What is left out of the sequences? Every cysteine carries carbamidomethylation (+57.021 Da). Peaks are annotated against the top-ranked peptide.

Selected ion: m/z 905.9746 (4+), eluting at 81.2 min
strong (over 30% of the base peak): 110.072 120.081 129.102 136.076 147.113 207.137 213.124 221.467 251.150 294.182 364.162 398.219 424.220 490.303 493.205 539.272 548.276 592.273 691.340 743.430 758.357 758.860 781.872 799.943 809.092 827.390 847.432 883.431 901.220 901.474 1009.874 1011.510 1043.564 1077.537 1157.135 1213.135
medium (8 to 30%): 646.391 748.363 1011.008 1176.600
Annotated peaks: 110.072 = imm. H | 120.081 = imm. F | 129.102 = y1-18 | 147.113 = y1 | 294.182 = y2 | 490.303 = y4 | 646.391 = y6 | 799.943 = y15(2+) | 809.092 = y23(3+) | 901.474 = precursor-18(4+) | 1009.874 = y29(3+) | 1011.510 = b29(3+) | 1213.135 = y23(2+)
Shortlist:
1. [Acetyl]-EGHEVVGVFTVPDKDGKADPLGLEAEKDGVPVFK, probability 0.60
Observed mass: 3619.869 Da

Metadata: The sample comes from Homo sapiens. Conditions of this sample: material: bladder tissue; method: LC-MS/MS, Q Exactive HF. The proteins were cleaved with trypsin. Fragmentation method: HCD.